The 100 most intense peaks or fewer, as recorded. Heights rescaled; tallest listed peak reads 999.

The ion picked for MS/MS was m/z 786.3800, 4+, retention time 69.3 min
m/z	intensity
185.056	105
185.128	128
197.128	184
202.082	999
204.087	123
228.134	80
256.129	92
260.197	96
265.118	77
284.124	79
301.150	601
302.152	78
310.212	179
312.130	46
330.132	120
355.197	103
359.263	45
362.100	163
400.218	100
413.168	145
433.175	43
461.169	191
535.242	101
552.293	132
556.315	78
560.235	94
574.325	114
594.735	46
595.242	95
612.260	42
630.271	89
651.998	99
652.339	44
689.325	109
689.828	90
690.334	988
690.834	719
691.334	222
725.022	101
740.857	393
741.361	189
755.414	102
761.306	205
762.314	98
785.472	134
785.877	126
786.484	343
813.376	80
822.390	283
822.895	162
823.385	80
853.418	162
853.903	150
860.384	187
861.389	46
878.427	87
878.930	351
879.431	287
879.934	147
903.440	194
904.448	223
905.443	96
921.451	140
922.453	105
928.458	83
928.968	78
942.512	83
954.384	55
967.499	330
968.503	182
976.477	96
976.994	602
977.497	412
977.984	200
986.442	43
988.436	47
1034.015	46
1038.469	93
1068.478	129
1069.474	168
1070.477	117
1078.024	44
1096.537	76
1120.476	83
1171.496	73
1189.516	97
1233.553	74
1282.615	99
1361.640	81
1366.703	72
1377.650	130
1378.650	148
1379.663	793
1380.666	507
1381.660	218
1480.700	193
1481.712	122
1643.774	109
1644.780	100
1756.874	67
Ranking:
- SNVVDDMVQSNPVLYTPGEEPDHC(cam)VVIK selected as M+1 | 0.90
Formula: C135H213N35O47S2 | Calculated monoisotopic mass: 3140.4795 Da | Matched intensity: 73% | Backbone bonds with an ion: 20 of 27 | Protein: Inositol-3-phosphate synthase 1 (ISYNA1, Q9NPH2) | Position in protein: 357-384 | Protein's organism: Homo sapiens
Fragment matches:
260.197	y2
359.263	y3
755.414	y6
967.499	y8
1096.537	y9
1282.615	y11
1379.663	y12
690.334	y12^2
1480.700	y13
740.857	y13^2
1643.774	y14
822.390	y14^2
1756.874	y15
878.930	y15^2
928.458	y16^2
976.994	y17^2
1034.015	y18^2
202.082	b2
301.150	b3
400.218	b4
630.271	b6
761.306	b7
860.384	b8
988.436	b9
1189.516	b11
853.418	y7-17
1361.640	y12-18
813.376	y14-18^2
185.056	b2-17
284.124	b3-17
612.260	b6-18
1171.496	b11-18
197.128	internal PV
228.134	internal VQ
256.129	internal TPG
265.118	internal YT
310.212	internal PVL
330.132	internal VDD
362.100	internal DDM
413.168	internal PGEE
461.169	internal VDDM
574.325	internal PVLYT
302.152	b3 iso1
690.834	y12^2 iso1
691.334	y12^2 iso2
741.361	y13^2 iso1
762.314	b7 iso1
822.895	y14^2 iso1
861.389	b8 iso1
879.431	y15^2 iso1
879.934	y15^2 iso2
928.968	y16^2 iso1
968.503	y8 iso1
977.497	y17^2 iso1
1380.666	y12 iso1
1381.660	y12 iso2
1481.712	y13 iso1
1644.780	y14 iso1

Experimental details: The biological material was derived from Homo sapiens. Recorded for this sample: material: exosomes (extracellular vesicles) from AML blasts; clinical group: acute myeloid leukemia; method: LC-MS/MS, Q Exactive. Protease: trypsin. Ions fragmented via HCD.